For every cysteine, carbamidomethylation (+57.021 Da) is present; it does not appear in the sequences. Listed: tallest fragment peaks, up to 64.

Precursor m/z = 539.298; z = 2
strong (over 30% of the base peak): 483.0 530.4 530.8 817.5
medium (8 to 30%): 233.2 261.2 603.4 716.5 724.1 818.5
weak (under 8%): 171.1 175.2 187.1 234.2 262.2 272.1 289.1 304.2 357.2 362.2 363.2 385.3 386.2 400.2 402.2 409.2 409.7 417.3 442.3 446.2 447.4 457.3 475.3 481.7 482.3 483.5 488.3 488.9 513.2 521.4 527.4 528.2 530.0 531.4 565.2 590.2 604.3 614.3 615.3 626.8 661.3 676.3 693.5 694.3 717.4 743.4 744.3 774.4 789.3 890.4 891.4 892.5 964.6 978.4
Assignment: IFTIDALER
P(correct): 99%
Modifications: none | Molecular formula: C49H80N12O15 | Theoretical neutral mass: 1076.5866 Da | Backbone bonds with an ion: 8 of 8 | Source protein: EF-hand domain-containing protein (AB1Y20_016585, A0AB34IBS7) | Residues: 645-653 | Precursor neutral mass: 1076.581 Da | Order not fixed by the main ion series: none
Assigned peaks: [(175.2, "y1"), (233.2, "a2"), (261.2, "b2"), (304.2, "y2"), (362.2, "b3"), (363.2, "b3 13C"), (417.3, "y3"), (457.3, "b4-H2O"), (475.3, "b4"), (483.0, "y8++"), (488.3, "y4"), (530.4, "p-H2O++"), (590.2, "b5"), (603.4, "y5"), (604.3, "y5 13C"), (716.5, "y6"), (717.4, "y6 13C"), (817.5, "y7"), (818.5, "y7 13C"), (964.6, "y8")]

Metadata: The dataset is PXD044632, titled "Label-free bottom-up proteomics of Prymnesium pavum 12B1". Species: Prymnesium parvum. Proteolytic enzyme: trypsin. Recorded with CID fragmentation (instrument: Orbitrap Fusion). Fragments were measured at unit resolution, so match them within 0.5 m/z.